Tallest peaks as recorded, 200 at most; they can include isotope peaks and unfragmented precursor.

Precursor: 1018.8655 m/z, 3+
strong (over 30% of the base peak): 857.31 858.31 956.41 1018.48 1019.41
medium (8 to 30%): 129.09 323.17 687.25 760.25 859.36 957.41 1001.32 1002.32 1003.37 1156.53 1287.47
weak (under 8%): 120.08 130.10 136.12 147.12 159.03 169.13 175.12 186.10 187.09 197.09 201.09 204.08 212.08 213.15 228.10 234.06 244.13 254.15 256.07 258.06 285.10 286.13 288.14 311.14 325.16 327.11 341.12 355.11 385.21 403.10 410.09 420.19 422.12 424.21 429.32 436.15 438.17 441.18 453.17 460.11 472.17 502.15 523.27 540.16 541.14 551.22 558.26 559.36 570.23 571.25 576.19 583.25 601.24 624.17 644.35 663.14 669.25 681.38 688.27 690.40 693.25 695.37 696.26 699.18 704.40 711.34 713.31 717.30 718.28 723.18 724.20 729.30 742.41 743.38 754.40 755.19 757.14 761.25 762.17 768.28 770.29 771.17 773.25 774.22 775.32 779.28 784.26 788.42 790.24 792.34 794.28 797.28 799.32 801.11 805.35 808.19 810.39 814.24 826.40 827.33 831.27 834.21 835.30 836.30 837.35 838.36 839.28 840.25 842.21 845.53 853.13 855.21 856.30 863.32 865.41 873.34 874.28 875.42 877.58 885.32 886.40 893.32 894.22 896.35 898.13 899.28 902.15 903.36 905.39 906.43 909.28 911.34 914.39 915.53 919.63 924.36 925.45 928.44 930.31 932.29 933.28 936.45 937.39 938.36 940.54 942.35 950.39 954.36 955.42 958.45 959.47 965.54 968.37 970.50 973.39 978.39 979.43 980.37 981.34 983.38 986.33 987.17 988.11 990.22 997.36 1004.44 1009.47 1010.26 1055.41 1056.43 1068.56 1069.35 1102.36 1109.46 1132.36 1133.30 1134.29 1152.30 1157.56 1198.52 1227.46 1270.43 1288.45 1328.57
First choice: VGQPASFSVQTNAPVGSVTATVVPPSGVE(+57.02)SK
Confidence in the match: leaning, 70%
Not ruled out: -
Neutral mass: 3053.575 Da
Fragment matches: a2 or y1-18 = 129.09 | y2 = 234.06 | b3 = 285.10 | y6-18(2+) = 323.17 | b5 = 453.17 | b6 = 540.16 | y5 = 576.19 | b7 = 687.25 | y7 = 760.25 | y7 M+1 = 761.25 | b8 = 774.22 | y8 = 857.31 | y8 M+1 = 858.31 | b9 = 873.34 | b9 M+1 = 874.28 | y9 = 956.41 | y9 M+1 = 957.41 | b10 = 1001.32 | b10 M+1 = 1002.32 | y10 = 1055.41 | y10 M+1 = 1056.43 | y11 = 1156.53 | y11 M+1 = 1157.56 | b13 = 1287.47 | b13 M+1 = 1288.45

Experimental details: Biological source: Exaiptasia diaphana. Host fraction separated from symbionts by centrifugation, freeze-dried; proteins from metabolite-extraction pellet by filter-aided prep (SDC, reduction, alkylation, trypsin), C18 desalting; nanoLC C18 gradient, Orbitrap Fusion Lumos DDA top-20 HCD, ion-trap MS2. Enzyme: trypsin. Which instrument and fragmentation? Orbitrap Fusion Lumos and HCD. Expect fragment mass errors of up to 0.5 m/z.